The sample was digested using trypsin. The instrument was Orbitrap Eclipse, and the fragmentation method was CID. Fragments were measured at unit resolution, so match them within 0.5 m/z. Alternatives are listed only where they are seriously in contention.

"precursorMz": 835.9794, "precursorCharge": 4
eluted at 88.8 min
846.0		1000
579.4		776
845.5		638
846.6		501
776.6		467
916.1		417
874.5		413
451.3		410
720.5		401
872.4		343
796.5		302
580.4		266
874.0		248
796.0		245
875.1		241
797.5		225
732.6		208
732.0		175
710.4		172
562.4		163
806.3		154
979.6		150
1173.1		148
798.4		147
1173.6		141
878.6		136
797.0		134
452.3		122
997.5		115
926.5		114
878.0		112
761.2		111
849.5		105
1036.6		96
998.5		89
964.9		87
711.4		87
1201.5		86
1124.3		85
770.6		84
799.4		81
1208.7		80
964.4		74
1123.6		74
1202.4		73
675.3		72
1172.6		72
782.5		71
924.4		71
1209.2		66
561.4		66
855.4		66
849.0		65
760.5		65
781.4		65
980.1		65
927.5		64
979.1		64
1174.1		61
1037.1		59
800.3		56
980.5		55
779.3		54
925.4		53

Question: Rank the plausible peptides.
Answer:
#1 [TMTpro]-LVADK[TMTpro]DVLGAVGPLNSSVAESMQK[TMTpro]: firm, 99%

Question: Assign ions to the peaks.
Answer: 451.3 y1 | 452.3 y1 M+1 | 561.4 y2-H2O | 562.4 y2-NH3 | 579.4 y2 | 580.4 y2 M+1 | 710.4 y3 | 711.4 y3 M+1 | 732.0 b8^2 | 760.5 b9^2 | 796.0 b10^2 | 846.0 b11^2 | 874.5 b12^2 | 926.5 y5 | 927.5 y5 M+1 | 979.1 b14^2 | 997.5 y6 | 998.5 y6 M+1 | 1036.6 b15^2 | 1037.1 y18-H2O^2 | 1173.1 b18^2 | 1208.7 b19^2

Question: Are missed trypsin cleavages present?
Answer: The number of missed sites is 1: after K5.

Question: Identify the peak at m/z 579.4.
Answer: m/z 579.4 represents y2, namely the last 2 residues (QK), charge 1+.